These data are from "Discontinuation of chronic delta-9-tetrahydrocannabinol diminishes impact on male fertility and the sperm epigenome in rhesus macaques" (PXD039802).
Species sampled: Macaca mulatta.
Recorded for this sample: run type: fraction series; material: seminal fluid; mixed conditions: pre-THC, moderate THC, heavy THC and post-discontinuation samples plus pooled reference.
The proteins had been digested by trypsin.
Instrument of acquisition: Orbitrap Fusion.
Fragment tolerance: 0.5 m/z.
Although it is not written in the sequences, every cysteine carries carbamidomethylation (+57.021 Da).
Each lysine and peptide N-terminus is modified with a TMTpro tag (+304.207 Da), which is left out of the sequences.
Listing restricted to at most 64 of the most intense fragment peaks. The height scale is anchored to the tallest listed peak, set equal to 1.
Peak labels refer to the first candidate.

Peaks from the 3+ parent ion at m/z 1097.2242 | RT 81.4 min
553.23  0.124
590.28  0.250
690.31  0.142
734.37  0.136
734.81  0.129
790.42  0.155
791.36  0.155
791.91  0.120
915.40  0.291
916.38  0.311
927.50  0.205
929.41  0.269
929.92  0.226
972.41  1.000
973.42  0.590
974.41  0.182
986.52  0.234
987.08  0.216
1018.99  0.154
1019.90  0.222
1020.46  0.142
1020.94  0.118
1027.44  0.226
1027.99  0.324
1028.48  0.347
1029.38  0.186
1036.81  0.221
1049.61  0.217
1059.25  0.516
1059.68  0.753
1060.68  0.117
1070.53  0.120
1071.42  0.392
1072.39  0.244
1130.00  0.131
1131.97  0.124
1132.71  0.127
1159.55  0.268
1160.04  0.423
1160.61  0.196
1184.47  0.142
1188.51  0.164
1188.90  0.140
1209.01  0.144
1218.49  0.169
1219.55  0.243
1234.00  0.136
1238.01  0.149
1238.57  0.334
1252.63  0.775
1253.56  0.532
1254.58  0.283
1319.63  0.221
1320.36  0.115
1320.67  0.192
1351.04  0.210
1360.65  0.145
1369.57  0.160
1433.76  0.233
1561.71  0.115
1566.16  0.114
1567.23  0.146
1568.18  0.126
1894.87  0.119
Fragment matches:
ion	m/z
y5	553.23
y6	690.31
y8	915.40
y9	972.41
y10	1071.42
y11	1218.49
y12	1319.63
y14	1561.71
y19 2+	1018.99
y21 2+	1131.97
y25 2+	1351.04
b3	590.28
b5	790.42
b6	927.50
b7	1028.48
b12 2+	734.37
b15 2+	929.41
b17 2+	1036.81
b19 2+	1160.04
b20 2+	1188.51
b23 2+	1369.57
b17-H2O 2+	1027.44
b23-NH3 2+ or b23-H2O 2+	1360.65
y9 iso1	973.42
b7 iso1	1029.38
y10 iso1	1072.39
Peptide: AVDTVHTPEAAANFELTFVGPQHAGSYR
Match probability: 99%
PTMs: only the fixed ones | Molecular formula: C141[13C]7H222N38[15N]2O45 | Calculated mass: 3288.6488 Da | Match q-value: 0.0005 | Observed mass: 3288.651 Da